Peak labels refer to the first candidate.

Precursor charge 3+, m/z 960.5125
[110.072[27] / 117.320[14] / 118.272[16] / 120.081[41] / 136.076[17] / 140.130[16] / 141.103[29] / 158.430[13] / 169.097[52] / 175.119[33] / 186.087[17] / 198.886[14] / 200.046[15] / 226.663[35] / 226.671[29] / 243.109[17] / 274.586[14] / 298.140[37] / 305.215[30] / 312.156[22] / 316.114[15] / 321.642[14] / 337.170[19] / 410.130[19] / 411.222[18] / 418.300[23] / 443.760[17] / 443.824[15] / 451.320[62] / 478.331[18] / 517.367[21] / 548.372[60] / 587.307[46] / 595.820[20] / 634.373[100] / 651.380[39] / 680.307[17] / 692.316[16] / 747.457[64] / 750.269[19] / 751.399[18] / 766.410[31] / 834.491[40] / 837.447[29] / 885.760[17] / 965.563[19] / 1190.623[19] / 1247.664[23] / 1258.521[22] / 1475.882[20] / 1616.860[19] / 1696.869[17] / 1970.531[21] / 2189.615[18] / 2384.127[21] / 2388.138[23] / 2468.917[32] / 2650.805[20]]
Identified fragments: 298.140 = internal PAE, 305.215 = intact tag, 411.222 = internal EIPA, 451.320 = y1, 548.372 = y2, 634.373 = b3, 651.380 = y3, 747.457 = b4, 766.410 = y4, 834.491 = b5, 837.447 = y5, 1190.623 = b8, 1247.664 = y9
Match: (+304.21)-TLDLSNNQLSEIPAELADCPK(+304.21)
Chance of being right: 99%
Not ruled out: none found
Modifications: a TMTpro tag on the N-terminus and a TMTpro tag on K21
Chemical formula: C112[13C]14H209N27[15N]4O42S
Monoisotopic mass: 2878.5243 Da
Precursor error: -3.0 ppm
Share of listed intensity explained: 36%
Bonds covered: 10 of 20
Taxon: Homo sapiens
Precursor neutral mass: 2878.516 Da
Order not shown by the fragments: T1-D3, N6-Q8, L9-I12, P13-L16

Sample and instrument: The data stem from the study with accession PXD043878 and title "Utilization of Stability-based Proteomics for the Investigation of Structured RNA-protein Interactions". Organism of origin: Homo sapiens. Recorded for this sample: strain: LNCaP; material: nuclear lysate. Proteolysis was carried out with trypsin. MS instrument: Orbitrap Exploris 480 | fragmentation: HCD.